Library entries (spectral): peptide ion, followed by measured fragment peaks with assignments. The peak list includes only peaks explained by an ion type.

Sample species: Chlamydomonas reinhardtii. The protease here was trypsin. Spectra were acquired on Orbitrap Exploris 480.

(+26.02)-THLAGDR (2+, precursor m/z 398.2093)
157.134   2 (internal LA-CO) | 158.093   4 (y1-NH3) | 175.120   25 (y1) | 185.130   1 (internal LA) | 223.156   2 (internal HL-CO) |
237.135   11 (a2) | 247.120   1 (b2-H2O) | 251.150   2 (internal HL) | 265.130   15 (b2) | 273.120   1 (y2-NH3) |
290.146   1 (y2) | 330.141   2 (y3-NH3) | 334.677   11 (y6++) | 347.168   7 (y3) | 360.203   1 (b3-H2O) |
378.216   3 (b3) | 389.206   3 (precursor-H2O++) | 401.179   2 (y4-NH3) | 418.205   43 (y4) | 514.268   3 (y5-NH3) |
531.289   100 (y5) | 621.300   1 (b6) | 668.349   2 (y6)
Probability: 0.85